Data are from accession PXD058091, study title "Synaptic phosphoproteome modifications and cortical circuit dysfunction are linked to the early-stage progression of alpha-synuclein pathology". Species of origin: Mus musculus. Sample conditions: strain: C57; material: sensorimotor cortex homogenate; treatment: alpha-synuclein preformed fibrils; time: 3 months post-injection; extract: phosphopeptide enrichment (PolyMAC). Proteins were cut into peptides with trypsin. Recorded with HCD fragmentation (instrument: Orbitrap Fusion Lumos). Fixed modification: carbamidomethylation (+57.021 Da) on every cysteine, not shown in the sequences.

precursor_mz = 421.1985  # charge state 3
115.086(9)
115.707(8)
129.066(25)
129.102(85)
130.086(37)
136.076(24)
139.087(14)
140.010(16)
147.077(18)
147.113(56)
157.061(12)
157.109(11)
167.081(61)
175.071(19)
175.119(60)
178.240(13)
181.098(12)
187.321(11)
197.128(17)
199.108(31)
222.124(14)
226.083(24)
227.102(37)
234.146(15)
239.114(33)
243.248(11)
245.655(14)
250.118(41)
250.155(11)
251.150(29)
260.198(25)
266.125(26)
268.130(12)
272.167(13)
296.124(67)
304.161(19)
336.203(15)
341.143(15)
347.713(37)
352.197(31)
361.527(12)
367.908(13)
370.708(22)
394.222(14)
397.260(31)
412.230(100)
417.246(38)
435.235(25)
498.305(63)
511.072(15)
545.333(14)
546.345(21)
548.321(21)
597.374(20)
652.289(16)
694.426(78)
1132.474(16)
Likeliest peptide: SSS(+79.97)PEPVTHLK, more likely than not; SS(+79.97)SPEPVTHLK, less likely; S(+79.97)SSPEPVTHLK, less likely
From protein: Rho GTPase-activating protein 1 (Arhgap1, Q5FWK3) | Organism: Mus musculus
Fragment annotation (best match): 129.102 = y1-H2O, 130.086 = y1-NH3, 147.077 = a2, 147.113 = y1, 157.061 = b2-H2O, 175.071 = b2, 260.198 = y2, 341.143 = b4-H3PO4, 347.713 = y6 2+, 352.197 = internal THL, 397.260 = y3, 435.235 = internal PVTH, 498.305 = y4, 548.321 = internal PVTHL, 597.374 = y5, 694.426 = y6